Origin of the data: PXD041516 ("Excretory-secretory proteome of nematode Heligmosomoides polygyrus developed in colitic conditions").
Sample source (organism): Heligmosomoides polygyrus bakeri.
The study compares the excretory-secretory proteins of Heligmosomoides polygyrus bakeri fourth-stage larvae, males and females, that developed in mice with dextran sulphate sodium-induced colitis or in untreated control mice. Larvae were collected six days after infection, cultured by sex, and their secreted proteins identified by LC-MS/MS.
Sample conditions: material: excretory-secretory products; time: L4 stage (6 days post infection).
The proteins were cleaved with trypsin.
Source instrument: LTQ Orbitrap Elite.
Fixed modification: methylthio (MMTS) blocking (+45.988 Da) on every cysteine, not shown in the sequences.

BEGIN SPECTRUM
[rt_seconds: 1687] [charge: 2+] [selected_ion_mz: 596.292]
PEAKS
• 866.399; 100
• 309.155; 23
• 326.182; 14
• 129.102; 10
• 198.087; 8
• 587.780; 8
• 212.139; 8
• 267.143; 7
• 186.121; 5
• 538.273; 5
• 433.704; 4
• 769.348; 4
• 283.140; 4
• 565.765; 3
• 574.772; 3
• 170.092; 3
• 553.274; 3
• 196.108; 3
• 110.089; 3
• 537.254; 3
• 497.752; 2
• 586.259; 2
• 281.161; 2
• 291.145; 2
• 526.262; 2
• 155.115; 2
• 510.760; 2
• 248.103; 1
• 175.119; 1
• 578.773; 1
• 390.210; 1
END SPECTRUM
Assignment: (+26.02)-NGKPSEYTGGR (85%)
Mods: an acetaldehyde adduct on the N-terminus | Intensity explained: 73% | Protein: protein disulfide-isomerase (HPBE_LOCUS6202, A0A183FHF8) | Protein's organism: Heligmosomoides polygyrus | Neutral mass: 1190.569 Da | Order not fixed by the main ion series: S5-E6, T8-G10
Marked peaks:
ion	m/z
a(2)	170.092
y(1)	175.119
b(2)	198.087
b(3)-17	309.155
b(3)	326.182
y(4)	390.210
y(8)^2+	433.704
y(9)^2+	497.752
y(10)^2+	526.262
y(5)	553.274
precursor-17^2+	587.780
y(7)	769.348
y(8)	866.399